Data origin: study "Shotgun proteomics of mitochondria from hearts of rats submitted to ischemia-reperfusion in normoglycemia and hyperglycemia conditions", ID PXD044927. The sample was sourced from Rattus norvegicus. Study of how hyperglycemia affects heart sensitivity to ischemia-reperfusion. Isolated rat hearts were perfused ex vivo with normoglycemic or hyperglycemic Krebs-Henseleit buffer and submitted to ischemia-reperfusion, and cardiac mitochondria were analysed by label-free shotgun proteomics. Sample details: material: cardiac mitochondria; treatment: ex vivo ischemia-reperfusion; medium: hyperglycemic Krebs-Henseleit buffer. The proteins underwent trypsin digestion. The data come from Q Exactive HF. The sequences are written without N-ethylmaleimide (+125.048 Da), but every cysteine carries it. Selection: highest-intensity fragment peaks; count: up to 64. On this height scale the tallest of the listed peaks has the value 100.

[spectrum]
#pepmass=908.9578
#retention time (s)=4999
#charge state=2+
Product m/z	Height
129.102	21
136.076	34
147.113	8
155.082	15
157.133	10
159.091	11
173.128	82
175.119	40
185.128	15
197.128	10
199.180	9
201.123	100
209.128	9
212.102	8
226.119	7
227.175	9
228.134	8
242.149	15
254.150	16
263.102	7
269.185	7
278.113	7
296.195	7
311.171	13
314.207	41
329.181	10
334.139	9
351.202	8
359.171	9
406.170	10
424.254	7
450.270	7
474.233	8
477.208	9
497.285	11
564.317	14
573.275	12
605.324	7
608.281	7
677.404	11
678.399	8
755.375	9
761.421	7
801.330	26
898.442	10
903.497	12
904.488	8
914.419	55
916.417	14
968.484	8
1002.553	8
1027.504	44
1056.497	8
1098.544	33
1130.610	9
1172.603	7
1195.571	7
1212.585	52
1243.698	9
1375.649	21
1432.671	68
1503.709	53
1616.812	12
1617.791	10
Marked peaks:
| m/z | ion |
|---|---|
| 136.076 | Imm-Y |
| 157.133 | IA-CO internal |
| 173.128 | a2+ |
| 175.119 | y1+ |
| 185.128 | IA internal |
| 199.180 | II-CO internal |
| 201.123 | b2+ |
| 227.175 | II internal |
| 242.149 | IAG internal |
| 278.113 | YN internal |
| 296.195 | b3-H2O+ |
| 314.207 | b3+ |
| 406.170 | AGYN internal |
| 424.254 | b5-H2O+ |
| 573.275 | y4+ |
| 605.324 | b6+ |
| 801.330 | y5+ |
| 903.497 | b9+ |
| 914.419 | y6+ |
| 1027.504 | y7+ |
| 1098.544 | y8+ |
| 1212.585 | y9+ |
| 1375.649 | y10+ |
| 1432.671 | y11+ |
| 1503.709 | y12+ |
Leading candidate: SIIAGYNAILCCAVR
Conf.: 99%
Modifications: only the fixed ones
Elemental formula: C80H129N21O23S2
Theoretical neutral mass: 1815.9012 Da
Error: -0.1 ppm
Matched intensity: 67%
Bond coverage: 11 of 14
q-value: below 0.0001
Organism: Rattus norvegicus
Observed mass: 1815.901 Da